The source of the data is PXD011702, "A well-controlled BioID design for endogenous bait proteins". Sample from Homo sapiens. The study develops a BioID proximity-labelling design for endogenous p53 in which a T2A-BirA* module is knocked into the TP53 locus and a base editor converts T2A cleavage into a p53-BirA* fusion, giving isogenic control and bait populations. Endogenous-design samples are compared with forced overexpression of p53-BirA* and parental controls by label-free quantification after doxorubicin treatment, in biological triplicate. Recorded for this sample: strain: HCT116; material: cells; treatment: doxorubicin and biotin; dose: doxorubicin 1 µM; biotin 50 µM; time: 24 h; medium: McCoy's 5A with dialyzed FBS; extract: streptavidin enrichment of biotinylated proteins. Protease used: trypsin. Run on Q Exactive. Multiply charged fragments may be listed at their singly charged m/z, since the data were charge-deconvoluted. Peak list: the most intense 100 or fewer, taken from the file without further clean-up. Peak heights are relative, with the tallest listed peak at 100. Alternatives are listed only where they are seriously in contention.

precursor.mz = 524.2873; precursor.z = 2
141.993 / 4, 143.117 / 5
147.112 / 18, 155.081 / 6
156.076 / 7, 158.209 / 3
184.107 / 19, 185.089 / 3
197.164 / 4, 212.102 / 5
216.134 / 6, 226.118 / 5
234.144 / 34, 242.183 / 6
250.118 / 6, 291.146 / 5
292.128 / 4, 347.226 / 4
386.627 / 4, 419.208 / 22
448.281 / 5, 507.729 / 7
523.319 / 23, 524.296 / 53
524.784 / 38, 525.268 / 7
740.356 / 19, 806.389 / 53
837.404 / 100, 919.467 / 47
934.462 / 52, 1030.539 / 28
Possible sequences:
1) KLENDTISK - 99%
Mods: none
Calculated monoisotopic mass: 1046.5608 Da
Intensity explained: 29%
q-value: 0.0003
Protein: Coiled-coil domain-containing protein 6 (CCDC6, Q16204)
Measured neutral mass: 1046.560 Da
Order not shown by the fragments: E3-D5
Assignments:
147.11,y1
216.13,y2-H2O
234.14,y2
242.18,b2
347.23,y3
448.28,y4
806.39,y7
919.47,y8